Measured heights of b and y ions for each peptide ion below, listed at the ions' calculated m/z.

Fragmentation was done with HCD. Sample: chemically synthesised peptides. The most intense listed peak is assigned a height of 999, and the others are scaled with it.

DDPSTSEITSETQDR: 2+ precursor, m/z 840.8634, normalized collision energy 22
- 175.119 ... 20 (y1)
- 290.146 ... 30 (y2)
- 328.114 ... 20 (b3)
- 415.146 ... 30 (b4)
- 418.204 ... 30 (y3)
- 516.194 ... 30 (b5)
- 519.252 ... 90 (y4)
- 603.226 ... 30 (b6)
- 648.295 ... 60 (y5)
- 725.836 ... 999 (y13++)
- 732.268 ... 110 (b7)
- 735.327 ... 190 (y6)
- 783.350 ... 20 (y14++)
- 836.374 ... 360 (y7)
- 845.352 ... 210 (b8)
- 946.400 ... 100 (b9)
- 949.458 ... 190 (y8)
- 1033.432 ... 20 (b10)
- 1078.501 ... 120 (y9)
- 1162.475 ... 20 (b11)
- 1165.533 ... 160 (y10)
- 1263.522 ... 20 (b12)
- 1266.581 ... 50 (y11)
- 1353.613 ... 20 (y12)

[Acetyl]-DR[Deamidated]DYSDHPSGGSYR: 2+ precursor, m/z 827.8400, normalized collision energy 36
- 175.119 ... 110 (y1)
- 430.157 ... 20 (b3)
- 430.704 ... 60 (y8++)
- 531.734 ... 20 (y10++)
- 613.265 ... 90 (y11++)
- 626.289 ... 100 (y6)
- 670.779 ... 80 (y12++)
- 723.342 ... 999 (y7)
- 860.401 ... 360 (y8)
- 975.428 ... 70 (y9)
- 1062.460 ... 140 (y10)
- 1225.523 ... 30 (y11)
- 1340.550 ... 40 (y12)

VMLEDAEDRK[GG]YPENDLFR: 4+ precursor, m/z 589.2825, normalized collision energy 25
- 175.119 ... 20 (y1)
- 218.139 ... 20 (y3++)
- 231.116 ... 330 (b2)
- 322.187 ... 30 (y2)
- 344.200 ... 30 (b3)
- 435.271 ... 70 (y3)
- 445.722 ... 270 (y7++)
- 522.927 ... 10 (y11+++)
- 527.254 ... 60 (y8++)
- 550.298 ... 60 (y4)
- 588.270 ... 10 (b5)
- 627.962 ... 90 (y14+++)
- 648.323 ... 20 (y9++)
- 664.341 ... 130 (y5)
- 670.977 ... 250 (y15+++)
- 708.671 ... 999 (y16+++)
- 726.373 ... 60 (y10++)
- 752.351 ... 320 (y17+++)
- 783.887 ... 130 (y11++)
- 788.349 ... 20 (b7)
- 793.384 ... 60 (y6)
- 845.891 ... 20 (b13++)
- 848.408 ... 110 (y12++)
- 883.926 ... 170 (y13++)
- 890.437 ... 579 (y7)
- 941.440 ... 699 (y14++)
- 1005.961 ... 450 (y15++)
- 1053.500 ... 30 (y8)
- 1062.503 ... 60 (y16++)

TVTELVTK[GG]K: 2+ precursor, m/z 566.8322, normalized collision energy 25
- 147.113 ... 30 (y1)
- 201.123 ... 460 (b2)
- 302.171 ... 130 (b3)
- 389.251 ... 110 (y2)
- 431.214 ... 120 (b4)
- 466.774 ... 340 (y7++)
- 490.298 ... 320 (y3)
- 516.308 ... 80 (y8++)
- 544.298 ... 100 (b5)
- 589.367 ... 480 (y4)
- 643.366 ... 40 (b6)
- 702.451 ... 430 (y5)
- 831.493 ... 220 (y6)
- 932.541 ... 999 (y7)

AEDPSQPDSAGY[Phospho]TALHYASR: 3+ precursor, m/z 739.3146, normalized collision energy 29
- 175.119 ... 20 (y1)
- 201.087 ... 100 (b2)
- 262.151 ... 20 (y2)
- 316.114 ... 70 (b3)
- 496.251 ... 50 (y4)
- 609.769 ... 70 (y10++)
- 628.257 ... 110 (b6)
- 633.310 ... 80 (y5)
- 645.287 ... 20 (y11++)
- 688.803 ... 80 (y12++)
- 794.843 ... 999 (y14++)
- 817.432 ... 20 (y7)
- 902.389 ... 80 (y16++)
- 918.479 ... 40 (y8)
- 950.915 ... 200 (y17++)
- 1008.428 ... 20 (y18++)
- 1161.509 ... 20 (y9)
- 1218.530 ... 40 (y10)
- 1588.679 ... 20 (y14)

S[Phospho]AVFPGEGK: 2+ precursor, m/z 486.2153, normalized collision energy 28
- 147.113 ... 20 (y1)
- 204.134 ... 80 (y2)
- 239.043 ... 30 (b2)
- 244.129 ... 20 (y5++)
- 317.663 ... 50 (y6++)
- 333.177 ... 10 (y3)
- 338.111 ... 230 (b3)
- 367.198 ... 30 (y7++)
- 390.198 ... 50 (y4)
- 487.251 ... 589 (y5)
- 634.320 ... 999 (y6)
- 733.388 ... 120 (y7)
- 804.425 ... 20 (y8)